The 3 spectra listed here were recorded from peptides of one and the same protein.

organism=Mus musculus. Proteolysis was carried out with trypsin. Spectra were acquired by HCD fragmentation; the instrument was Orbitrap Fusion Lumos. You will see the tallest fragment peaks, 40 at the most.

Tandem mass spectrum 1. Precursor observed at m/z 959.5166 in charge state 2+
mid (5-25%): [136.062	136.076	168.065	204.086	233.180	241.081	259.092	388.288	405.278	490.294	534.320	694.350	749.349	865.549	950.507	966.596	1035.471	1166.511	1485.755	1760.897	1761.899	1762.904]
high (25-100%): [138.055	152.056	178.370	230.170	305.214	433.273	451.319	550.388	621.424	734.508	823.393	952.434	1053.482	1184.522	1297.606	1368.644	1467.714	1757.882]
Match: [TMTpro]-QTC[Carbamidomethyl]EETMLAVK[TMTpro] [99%]
Peak assignments:
y1	451.319
y2	550.388
y3	621.424
y4	734.508
y5	865.549
y6	966.596
y10	1485.755
b1	433.273
b2	534.320
b3	694.350
b4	823.393
b5	952.434
b6	1053.482
b7	1184.522
b8	1297.606
b9	1368.644
b10	1467.714
b6-H2O	1035.471
b7-H2O	1166.511
a1	405.278
precursor-H2O^2	950.507
internal EE-H2O	241.081
internal EE	259.092
intact tag	305.214

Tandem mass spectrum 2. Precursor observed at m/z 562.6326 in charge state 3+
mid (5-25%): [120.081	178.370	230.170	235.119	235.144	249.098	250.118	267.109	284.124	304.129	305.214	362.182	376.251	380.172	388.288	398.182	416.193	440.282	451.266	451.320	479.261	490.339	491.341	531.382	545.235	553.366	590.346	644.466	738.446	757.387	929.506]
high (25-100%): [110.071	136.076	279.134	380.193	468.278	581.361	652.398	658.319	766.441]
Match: [TMTpro]-YIANYVLEHPY [99%]
Peak assignments:
y2	279.134
y3	416.193
y4	545.235
y5	658.319
y6	757.387
b1	468.278
b2	581.361
b3	652.398
b4	766.441
b5	929.506
y3-H2O	398.182
a1	440.282
a2	553.366
a4	738.446
internal HP	235.119
internal EH-H2O	249.098
internal EH	267.109
internal LEH-H2O	362.182
internal LEH	380.193
internal VLEH	479.261
immonium H	110.071
immonium Y	136.076
intact tag	305.214

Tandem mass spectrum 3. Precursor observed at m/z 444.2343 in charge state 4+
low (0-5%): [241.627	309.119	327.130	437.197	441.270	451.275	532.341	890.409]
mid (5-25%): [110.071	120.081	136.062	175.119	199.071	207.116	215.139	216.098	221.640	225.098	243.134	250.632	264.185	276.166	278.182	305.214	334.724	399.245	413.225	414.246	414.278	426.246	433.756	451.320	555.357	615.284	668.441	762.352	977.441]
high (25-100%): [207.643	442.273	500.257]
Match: [TMTpro]-HILESQFDSHTR [99%]
Peak assignments:
y1	175.119
y2	276.166
y3	413.225
y3^2	207.116
y4	500.257
y4^2	250.632
y5	615.284
y6	762.352
y7	890.409
y8	977.441
b1	442.273
b1^2	221.640
b2	555.357
b2^2	278.182
b3	668.441
b3^2	334.724
b4^2	399.245
y4-H2O^2	241.627
y7-NH3^2	437.197
b5-H2O^2	433.756
a1	414.278
internal LE-CO	215.139
internal SQ	216.098
internal SH	225.098
internal LE	243.134
immonium H	110.071
immonium F	120.081
intact tag	305.214

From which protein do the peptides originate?
Carboxypeptidase B (Cpb1, B2RS76).

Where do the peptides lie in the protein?
HILESQFDSHTR (97-108), QTCEETMLAVK (394-404), YIANYVLEHPY (405-415).

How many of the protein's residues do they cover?
34 of the 415 residues, or 8%.